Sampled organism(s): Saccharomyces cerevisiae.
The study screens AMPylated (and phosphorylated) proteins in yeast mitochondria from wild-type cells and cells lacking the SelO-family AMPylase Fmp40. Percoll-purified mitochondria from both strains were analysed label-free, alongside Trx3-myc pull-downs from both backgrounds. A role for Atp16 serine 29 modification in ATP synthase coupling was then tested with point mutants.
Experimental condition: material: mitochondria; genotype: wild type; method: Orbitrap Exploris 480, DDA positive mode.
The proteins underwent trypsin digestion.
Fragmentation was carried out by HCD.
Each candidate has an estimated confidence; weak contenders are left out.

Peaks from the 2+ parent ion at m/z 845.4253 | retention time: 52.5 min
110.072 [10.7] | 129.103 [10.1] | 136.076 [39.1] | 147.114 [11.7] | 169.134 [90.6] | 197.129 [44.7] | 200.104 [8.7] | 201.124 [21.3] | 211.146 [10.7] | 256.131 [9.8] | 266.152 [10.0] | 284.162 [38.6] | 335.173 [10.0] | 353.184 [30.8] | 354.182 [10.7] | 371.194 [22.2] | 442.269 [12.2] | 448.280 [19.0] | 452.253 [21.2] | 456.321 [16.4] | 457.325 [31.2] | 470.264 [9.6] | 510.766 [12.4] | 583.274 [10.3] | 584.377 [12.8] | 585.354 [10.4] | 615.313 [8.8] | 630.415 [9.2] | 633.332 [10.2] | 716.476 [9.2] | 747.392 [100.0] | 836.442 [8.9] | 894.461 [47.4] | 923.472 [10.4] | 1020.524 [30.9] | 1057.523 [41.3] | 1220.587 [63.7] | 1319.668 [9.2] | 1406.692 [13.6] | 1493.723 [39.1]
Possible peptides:
1. PVSSVYYFPSDTSIK - secure, 99%
Precursor mass error: +3.7 ppm | Source protein: Protein AFG1 (AFG1, P32317) | Taxon: Saccharomyces cerevisiae | Neutral mass: 1688.836 Da | Order not fixed by the main ion series: P1-V2, P9-D11, T12-I14
Fragment ions:
129.10 y1-H2O
136.08 immonium Y
147.11 y1
169.13 a2
197.13 b2
201.12 int. SI
266.15 b3-H2O
284.16 b3
353.18 b4-H2O
371.19 b4
442.27 a5
448.28 y4
452.25 b5-H2O
470.26 b5
615.31 b6-H2O
633.33 b6
747.39 y7
894.46 y8
1057.52 y9
1220.59 y10
1319.67 y11
1406.69 y12
1493.72 y13